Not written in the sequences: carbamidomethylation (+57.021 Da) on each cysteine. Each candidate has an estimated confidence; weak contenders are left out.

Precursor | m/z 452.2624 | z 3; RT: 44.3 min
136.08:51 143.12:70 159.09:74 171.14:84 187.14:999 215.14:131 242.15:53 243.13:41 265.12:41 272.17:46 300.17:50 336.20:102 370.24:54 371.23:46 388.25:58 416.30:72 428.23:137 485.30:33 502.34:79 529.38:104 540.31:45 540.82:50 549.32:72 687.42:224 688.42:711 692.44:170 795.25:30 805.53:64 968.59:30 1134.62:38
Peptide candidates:
- SGIEYIYLLKR, confident, 99%
PTMs: none | Explained intensity: 17% | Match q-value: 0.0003 | Protein match: Magnesium transport protein CorA (corA, A0R2B8) | Precursor neutral mass: 1353.765 Da
Fragment ions:
136.08 51 immonium Y
143.12 70 unassigned
159.09 74 unassigned
171.14 84 unassigned
187.14 999 unassigned
215.14 131 unassigned
242.15 53 unassigned
243.13 41 unassigned
265.12 41 unassigned
272.17 46 unassigned
300.17 50 unassigned
336.20 102 unassigned
370.24 54 unassigned
371.23 46 unassigned
388.25 58 unassigned
416.30 72 y3
428.23 137 unassigned
485.30 33 unassigned
502.34 79 unassigned
529.38 104 y4
540.31 45 y8-18(2+)
540.82 50 y8-18(2+) 13C
549.32 72 y8(2+)
687.42 224 unassigned
688.42 711 unassigned
692.44 170 y5
795.25 30 unassigned
805.53 64 y6
968.59 30 y7
1134.62 38 unassigned

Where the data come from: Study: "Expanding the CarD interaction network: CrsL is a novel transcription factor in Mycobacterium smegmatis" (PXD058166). The sample was obtained from Mycolicibacterium smegmatis. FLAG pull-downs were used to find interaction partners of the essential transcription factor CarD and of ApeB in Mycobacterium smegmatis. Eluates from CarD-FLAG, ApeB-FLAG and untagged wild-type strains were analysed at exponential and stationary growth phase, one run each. Experimental condition: material: cells; genotype: wild type (untagged); time: stationary phase (24 h); medium: Middlebrook 7H9 with 0.2% glycerol and 0.05% Tween 80; extract: anti-FLAG immunoprecipitation eluate. The protease here was trypsin. Spectra were recorded on Orbitrap Fusion Lumos using HCD fragmentation.